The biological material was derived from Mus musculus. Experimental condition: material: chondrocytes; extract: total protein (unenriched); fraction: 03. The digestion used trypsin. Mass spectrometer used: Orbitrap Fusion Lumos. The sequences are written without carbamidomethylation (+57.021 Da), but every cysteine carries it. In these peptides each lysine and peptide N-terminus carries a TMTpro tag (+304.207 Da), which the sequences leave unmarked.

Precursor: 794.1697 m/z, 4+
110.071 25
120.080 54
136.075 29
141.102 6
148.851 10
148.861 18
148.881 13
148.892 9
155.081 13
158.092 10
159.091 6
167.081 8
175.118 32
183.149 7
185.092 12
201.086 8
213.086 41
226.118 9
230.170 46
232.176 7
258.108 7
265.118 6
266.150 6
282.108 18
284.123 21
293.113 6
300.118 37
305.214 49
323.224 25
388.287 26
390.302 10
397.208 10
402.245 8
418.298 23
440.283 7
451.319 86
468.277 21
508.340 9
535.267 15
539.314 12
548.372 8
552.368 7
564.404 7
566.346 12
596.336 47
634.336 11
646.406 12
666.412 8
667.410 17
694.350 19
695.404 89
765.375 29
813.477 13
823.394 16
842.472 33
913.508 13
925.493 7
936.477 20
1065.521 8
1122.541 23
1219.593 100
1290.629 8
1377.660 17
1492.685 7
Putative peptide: YAGVFAENAEDADGKDVFNTK, 99%
Modifications: only the fixed ones
Elemental formula: C123[13C]21H220N28[15N]6O45
Monoisotopic mass: 3172.6498 Da
Cleavages seen: 10 of 20
Source protein: C1GALT1-specific chaperone 1 (C1galt1c1, Q9JMG2)
Organism: Mus musculus
Measured neutral mass: 3172.650 Da
Residues whose order the peaks leave open: E7-V17
Identified fragments:
ion	m/z
b4	695.404
y1	451.319
Imm-F	120.080
tag ion	305.214
b3	596.336
b5	842.472
Imm-Y	136.075
b1	468.277
a4	667.410
y4	813.477
b6	913.508
b2	539.314
y3	666.412
a1	440.283
y2	552.368